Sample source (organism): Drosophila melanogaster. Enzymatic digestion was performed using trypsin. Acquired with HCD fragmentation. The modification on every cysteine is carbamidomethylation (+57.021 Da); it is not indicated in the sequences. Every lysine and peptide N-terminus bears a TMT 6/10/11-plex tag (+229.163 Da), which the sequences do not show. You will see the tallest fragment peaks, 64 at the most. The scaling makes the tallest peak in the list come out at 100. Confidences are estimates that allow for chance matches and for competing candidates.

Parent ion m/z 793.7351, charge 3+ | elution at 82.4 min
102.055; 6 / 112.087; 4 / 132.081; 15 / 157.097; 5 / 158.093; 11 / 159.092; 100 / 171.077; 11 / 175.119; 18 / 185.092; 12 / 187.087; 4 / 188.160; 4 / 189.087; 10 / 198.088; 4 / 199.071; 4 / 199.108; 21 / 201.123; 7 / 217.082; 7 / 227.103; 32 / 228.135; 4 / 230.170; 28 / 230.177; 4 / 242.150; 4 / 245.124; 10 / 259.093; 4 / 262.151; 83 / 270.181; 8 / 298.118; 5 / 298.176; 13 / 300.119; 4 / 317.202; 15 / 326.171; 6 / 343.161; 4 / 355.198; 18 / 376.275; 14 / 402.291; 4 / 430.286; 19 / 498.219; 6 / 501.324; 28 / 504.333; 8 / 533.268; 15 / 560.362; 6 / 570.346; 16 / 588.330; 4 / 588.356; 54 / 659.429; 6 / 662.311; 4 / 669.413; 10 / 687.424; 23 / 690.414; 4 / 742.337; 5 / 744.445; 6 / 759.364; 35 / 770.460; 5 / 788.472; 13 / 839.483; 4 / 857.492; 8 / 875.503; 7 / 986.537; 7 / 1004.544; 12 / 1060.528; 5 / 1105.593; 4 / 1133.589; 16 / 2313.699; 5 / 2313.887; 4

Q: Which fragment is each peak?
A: 102.055 immonium E | 112.087 immonium R-NH3 | 157.097 internal VG | 158.093 y1-NH3 | 159.092 immonium W | 171.077 internal TS-H2O | 175.119 y1 | 189.087 internal TS | 199.071 internal SE-H2O | 199.108 internal PE-CO | 201.123 internal VT | 217.082 internal SE | 227.103 internal PE | 230.170 whole tag | 245.124 y2-NH3 | 259.093 internal EE | 262.151 y2 | 317.202 b1 | 326.171 internal PEV | 402.291 a2 | 430.286 b2 | 498.219 internal PEVGD | 501.324 b3 | 533.268 y5 | 560.362 a4 | 570.346 b4-H2O | 588.356 b4 | 659.429 a5 | 662.311 y6 | 669.413 b5-H2O | 687.424 b5 | 742.337 y7-NH3 | 759.364 y7 | 770.460 b6-H2O | 788.472 b6 | 857.492 b7-H2O | 875.503 b7 | 986.537 b8-H2O | 1004.544 b8 | 1060.528 y10 | 1105.593 a9 | 1133.589 b9

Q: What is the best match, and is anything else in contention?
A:
#1 SLASVTSEEWSTIPEVGDSR (confidence 99%)

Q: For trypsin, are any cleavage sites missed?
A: Missed cleavages: none.

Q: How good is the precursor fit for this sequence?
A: Theoretical m/z 793.7341; mass error +1.3 ppm.